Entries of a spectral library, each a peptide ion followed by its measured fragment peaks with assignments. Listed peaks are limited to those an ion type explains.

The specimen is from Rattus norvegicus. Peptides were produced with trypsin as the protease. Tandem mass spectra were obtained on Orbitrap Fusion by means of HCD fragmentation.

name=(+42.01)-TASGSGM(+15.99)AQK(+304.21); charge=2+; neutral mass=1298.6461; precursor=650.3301
#m/z, intensidad, asignación
144.066, 3, b1
197.092, 43, b2-H2O
205.064, 7, internal GM(+15.99)
219.080, 3, internal M(+15.99)A
274.140, 4, a3
276.101, 3, internal GM(+15.99)A
284.124, 16, b3-H2O
289.114, 3, internal SGSG
292.096, 6, internal SGM(+15.99)
302.135, 8, b3
305.214, 7, tag ion
341.145, 35, b4-H2O
347.138, 3, internal M(+15.99)AQ
349.117, 5, internal GSGM(+15.99)
359.156, 7, b4
363.133, 4, internal SGM(+15.99)A
428.177, 7, b5-H2O
446.188, 3, b5
451.320, 100, y1
485.199, 20, b6-H2O
503.209, 5, b6
561.367, 8, y2-H2O
562.352, 25, y2-NH3
579.378, 52, y2
632.233, 4, b7-H2O
633.388, 5, y3-NH3
733.452, 8, y4-CH4SO
790.473, 15, y5-CH4SO
797.450, 6, y4
854.472, 6, y5
877.505, 4, y6-CH4SO
934.526, 5, y7-CH4SO
998.524, 3, y7
Confidence in the match: 0.99

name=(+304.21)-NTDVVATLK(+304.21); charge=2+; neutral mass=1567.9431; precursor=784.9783
#m/z, intensidad, asignación
305.214, 23, tag ion
316.150, 3, internal TDV
391.263, 9, a1
419.258, 34, b1
451.320, 72, y1
492.310, 5, a2
520.305, 11, b2
564.404, 32, y2
618.306, 3, b3-NH3
635.332, 100, b3
647.441, 2, y3-H2O
665.452, 42, y3
706.406, 10, a4
718.478, 4, y4-H2O
734.401, 65, b4
736.489, 47, y4
775.974, 8, parent-H2O^2
805.474, 7, a5
833.469, 65, b5
835.558, 24, y5
904.507, 41, b6
934.626, 15, y6
977.560, 2, a7
987.543, 19, b7-H2O
1005.554, 21, b7
1049.653, 6, y7
1100.627, 10, b8-H2O
1118.639, 7, b8
1150.700, 5, y8
Confidence in the match: 0.99

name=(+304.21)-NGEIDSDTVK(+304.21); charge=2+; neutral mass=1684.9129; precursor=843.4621
#m/z, intensidad, asignación
305.214, 27, tag ion
391.263, 8, a1
419.257, 44, b1
451.320, 100, y1
476.279, 16, b2
550.388, 23, y2
577.326, 18, a3
605.321, 72, b3
651.436, 56, y3
690.411, 8, a4
718.405, 28, b4
766.462, 11, y4
816.405, 3, b5-NH3
833.432, 65, b5
834.465, 3, parent-H2O^2
834.953, 12, parent-NH3^2
853.494, 41, y5
920.464, 9, b6
968.521, 19, y6
1017.477, 4, b7-H2O
1035.490, 51, b7
1081.605, 10, y7
1108.539, 4, a8
1118.529, 9, b8-H2O
1136.537, 23, b8
1207.615, 6, a9
1217.598, 9, b9-H2O
1235.607, 18, b9
1267.670, 10, y9
Confidence in the match: 0.99

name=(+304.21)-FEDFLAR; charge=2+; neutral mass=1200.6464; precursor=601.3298
#m/z, intensidad, asignación
120.081, 21, imm. F
157.108, 2, y1-H2O
158.092, 14, y1-NH3
175.119, 67, y1
229.129, 17, y2-NH3
233.165, 6, internal FL-CO
235.108, 2, internal DF-CO
245.077, 2, internal ED
246.156, 9, y2
261.160, 5, internal FL
263.102, 3, internal DF
305.214, 6, tag ion
332.197, 2, internal FLA
342.213, 7, y3-NH3
359.240, 6, y3
376.186, 3, internal DFL
392.145, 9, internal EDF
424.287, 4, a1
452.283, 10, b1
489.282, 5, y4-NH3
506.308, 100, y4
581.325, 7, b2
604.308, 4, y5-NH3
621.335, 20, y5
696.352, 56, b3
750.377, 6, y6
815.425, 5, a4
843.420, 28, b4
928.509, 2, a5
956.504, 8, b5
Confidence in the match: 0.99